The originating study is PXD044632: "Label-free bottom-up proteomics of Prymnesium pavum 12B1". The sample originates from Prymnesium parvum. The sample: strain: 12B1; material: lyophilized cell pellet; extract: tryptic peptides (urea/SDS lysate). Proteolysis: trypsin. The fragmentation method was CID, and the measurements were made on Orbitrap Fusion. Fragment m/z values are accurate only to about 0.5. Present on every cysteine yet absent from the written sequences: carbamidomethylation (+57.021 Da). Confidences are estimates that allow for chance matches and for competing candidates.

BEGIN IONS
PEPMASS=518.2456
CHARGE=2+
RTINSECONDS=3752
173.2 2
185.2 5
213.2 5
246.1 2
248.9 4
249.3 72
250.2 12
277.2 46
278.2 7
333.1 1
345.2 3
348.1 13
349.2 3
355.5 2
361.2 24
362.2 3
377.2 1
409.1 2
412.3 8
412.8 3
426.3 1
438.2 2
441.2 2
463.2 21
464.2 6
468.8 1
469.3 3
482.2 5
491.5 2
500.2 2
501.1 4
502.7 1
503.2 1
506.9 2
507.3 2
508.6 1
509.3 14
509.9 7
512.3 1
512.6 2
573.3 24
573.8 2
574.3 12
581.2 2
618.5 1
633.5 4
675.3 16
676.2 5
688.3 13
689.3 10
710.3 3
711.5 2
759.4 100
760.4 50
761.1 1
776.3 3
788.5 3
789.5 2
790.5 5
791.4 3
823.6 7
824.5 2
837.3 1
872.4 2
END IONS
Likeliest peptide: YIADPDWR, probability 99%
Calculated monoisotopic mass: 1034.4821 Da | Mass error: -5.3 ppm | Explained intensity: 71% | Bonds covered: 4 of 7 | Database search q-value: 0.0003 | Protein: Importin N-terminal domain-containing protein (AB1Y20_006928, A0AB34IZT8) | Position in protein: 379-386 | Residues the ladder does not order: Y1-I2, P5-D6, W7-R8
Identified fragments:
y6 759.4
a2 249.3
y6 13C 760.4
b2 277.2
y4 573.3
y2 361.2
b4 463.2
b6 675.3
parent-H2O++ 509.3
y5 688.3
b3 348.1
b4 13C 464.2
b6 13C 676.2
y2 13C 362.2